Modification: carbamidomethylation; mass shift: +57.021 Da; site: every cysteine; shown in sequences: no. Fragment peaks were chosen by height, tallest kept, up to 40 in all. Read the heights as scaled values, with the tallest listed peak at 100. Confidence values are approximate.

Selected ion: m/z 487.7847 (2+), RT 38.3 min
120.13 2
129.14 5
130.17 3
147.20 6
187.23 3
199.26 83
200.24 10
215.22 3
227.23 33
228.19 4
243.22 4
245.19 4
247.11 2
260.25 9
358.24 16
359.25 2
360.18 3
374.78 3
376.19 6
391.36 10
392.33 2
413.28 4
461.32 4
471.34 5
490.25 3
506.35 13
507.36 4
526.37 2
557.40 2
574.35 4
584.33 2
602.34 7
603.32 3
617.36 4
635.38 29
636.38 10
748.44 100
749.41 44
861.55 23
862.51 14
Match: LLIEDMLK - 0.99
Molecular formula: C44H79N9O13S
Calculated monoisotopic mass: 973.5518 Da
Precursor error: +3.1 ppm
Bonds covered: 7 of 7
Observed mass: 973.555 Da
Peaks accounted for: 129.14 [y1-H2O] | 147.20 [y1] | 199.26 [a2] | 227.23 [b2] | 243.22 [y2-NH3] | 260.25 [y2] | 374.78 [y6^2+] | 391.36 [y3] | 392.33 [y3 isotope] | 506.35 [y4] | 507.36 [y4 isotope] | 584.33 [b5] | 617.36 [y5-H2O] | 635.38 [y5] | 636.38 [y5 isotope] | 748.44 [y6] | 749.41 [y6 isotope] | 861.55 [y7] | 862.51 [y7 isotope]

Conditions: The biological material was derived from Nitrosopumilus maritimus SCM1. enzyme=trypsin. What were the spectra measured on? Orbitrap Fusion. Fragment m/z values are accurate only to about 0.5.